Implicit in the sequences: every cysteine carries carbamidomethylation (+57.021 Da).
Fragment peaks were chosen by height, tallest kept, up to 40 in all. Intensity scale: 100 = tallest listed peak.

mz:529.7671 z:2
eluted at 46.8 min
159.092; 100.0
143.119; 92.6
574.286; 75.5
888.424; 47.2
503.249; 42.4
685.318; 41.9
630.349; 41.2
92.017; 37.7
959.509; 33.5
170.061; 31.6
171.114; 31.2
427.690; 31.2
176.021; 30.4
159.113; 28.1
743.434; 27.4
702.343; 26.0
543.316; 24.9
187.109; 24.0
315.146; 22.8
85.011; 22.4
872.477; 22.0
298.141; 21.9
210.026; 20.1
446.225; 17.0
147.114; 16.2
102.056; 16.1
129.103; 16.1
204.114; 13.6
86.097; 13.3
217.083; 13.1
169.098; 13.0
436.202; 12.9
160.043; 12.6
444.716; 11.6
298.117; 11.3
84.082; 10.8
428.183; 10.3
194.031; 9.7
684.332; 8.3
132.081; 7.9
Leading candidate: AVWQAGPSDK
Confidence: firm
Calculated monoisotopic mass: 1057.5193 Da
Precursor error: +0.4 ppm
Share of listed intensity explained: 53%
Bonds covered: 6 of 9
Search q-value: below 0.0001
Residues whose order the peaks leave open: A1-V2, P7-D9
Peaks accounted for: 159.092 is imm W | 143.119 is a2 | 574.286 is y6 | 888.424 is y8 | 503.249 is y5 | 685.318 is y7-NH3 | 171.114 is b2 | 702.343 is y7 | 315.146 is int. WQ | 446.225 is y4 | 147.114 is y1 | 129.103 is y1-H2O | 436.202 is y8-NH3^2 | 444.716 is y8^2 | 84.082 is imm K-NH3 | 684.332 is y7-H2O
Probably mixed in: VSEISPEAVK (2+), giving 187.109 is b2 | 543.316 is y5 | 630.349 is y6 | 743.434 is y7 | 872.477 is y8 | 959.509 is y9

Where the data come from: Enzyme: trypsin. Note that the instrument was Q Exactive.